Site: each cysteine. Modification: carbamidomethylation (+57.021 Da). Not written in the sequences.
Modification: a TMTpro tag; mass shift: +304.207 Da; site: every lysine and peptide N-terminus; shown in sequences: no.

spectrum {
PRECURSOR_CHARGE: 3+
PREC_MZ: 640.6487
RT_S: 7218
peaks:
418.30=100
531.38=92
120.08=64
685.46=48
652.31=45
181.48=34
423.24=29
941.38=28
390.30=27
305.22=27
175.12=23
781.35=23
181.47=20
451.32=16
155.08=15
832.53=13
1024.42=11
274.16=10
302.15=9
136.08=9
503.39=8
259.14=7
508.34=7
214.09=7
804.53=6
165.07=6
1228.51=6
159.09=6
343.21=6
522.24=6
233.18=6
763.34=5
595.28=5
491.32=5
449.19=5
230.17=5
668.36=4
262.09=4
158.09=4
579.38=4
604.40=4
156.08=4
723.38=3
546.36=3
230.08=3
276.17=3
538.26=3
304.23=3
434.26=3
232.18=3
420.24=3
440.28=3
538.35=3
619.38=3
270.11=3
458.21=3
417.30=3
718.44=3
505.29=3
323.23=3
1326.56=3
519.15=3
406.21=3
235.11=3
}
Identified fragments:
y_1 +R	175.12
y_2 +T	276.17
y_3 +F	423.24
y_4 +D	538.26
y_5 +G	595.28
y_6 +G	652.31
y_7 +Q[+0.9840]	781.35
y_8 +C	941.38
b_1 +I	418.30
b_2 +I	531.38
b_4 +PG	685.46
b_5 +F	832.53
y_1-NH3	158.09
y_2-NH3	259.14
y_3-NH3	406.21
y_7-H2O	763.34
y_9-CH4SO	1024.42
y_11-CH4SO	1228.51
a_1	390.30
a_2	503.39
a_5	804.53
int PG	155.08
int GGD	230.08
int PGF	302.15
int PGFM[+15.9949]	449.19
imm(F)	120.08
whole tag	305.22
Suggested sequence: IIPGFM[+15.9949]CQ[+0.9840]GGDFTR
Assignment confidence: 0.99
Chemical formula: C78[13C]7H131N19[15N]2O25S2; Calculated monoisotopic mass: 1918.9242 Da; Backbone bonds with an ion: 12 of 13; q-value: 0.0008

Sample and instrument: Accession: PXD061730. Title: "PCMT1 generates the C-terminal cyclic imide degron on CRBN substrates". Species in the dataset: Homo sapiens and Mus musculus. Conditions of this sample: run type: fraction series; material: hippocampus; tmt channels: wild type and Crbn knockout mice (4 each); fraction: 14. Peptides were generated by digestion with trypsin. Mass spectrometer Orbitrap Eclipse, fragmentation HCD.